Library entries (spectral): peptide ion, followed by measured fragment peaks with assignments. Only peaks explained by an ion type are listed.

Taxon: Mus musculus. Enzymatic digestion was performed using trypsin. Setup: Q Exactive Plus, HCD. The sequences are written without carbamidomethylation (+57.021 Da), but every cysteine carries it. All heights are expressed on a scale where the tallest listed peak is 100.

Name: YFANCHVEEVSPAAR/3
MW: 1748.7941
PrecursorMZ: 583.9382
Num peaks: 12
136.076 100 imm. Y
175.119 21 y(1)
283.143 37 a(2)
414.245 14 y(4)
501.278 16 y(5)
600.346 10 y(6)
720.338 15 y(13)++
729.391 9 y(7)
793.873 8 y(14)++
858.433 33 y(8)
957.499 18 y(9)
1094.557 10 y(10)
Est. probability: 99%

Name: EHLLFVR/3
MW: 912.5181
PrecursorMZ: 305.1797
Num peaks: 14
72.081 14 imm. V
86.097 98 imm. L/I
102.055 5 a(1)
110.071 8 imm. H
120.081 100 imm. F
158.092 6 y(1)-NH3
175.119 37 y(1)
249.097 36 b(2)-H2O
257.160 5 y(2)-NH3
267.108 29 b(2)
274.187 58 y(2)
362.181 26 b(3)-H2O
380.192 43 b(3)
421.254 33 y(3)
Est. probability: 98%

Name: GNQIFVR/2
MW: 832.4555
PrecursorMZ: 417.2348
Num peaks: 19
72.081 17 imm. V
84.045 14 imm. Q-NH3
86.097 44 imm. L/I
101.071 33 imm. Q
120.081 25 imm. F
155.045 17 b(2)-NH3
158.092 6 y(1)-NH3
172.071 25 b(2)
175.119 55 y(1)
257.160 6 y(2)-NH3
261.157 7 internal IF
274.187 20 y(2)
283.103 15 b(3)-NH3
300.129 12 b(3)
404.229 5 y(3)-NH3
421.255 100 y(3)
534.338 42 y(4)
645.370 10 y(5)-NH3
662.396 19 y(5)
Est. probability: 99%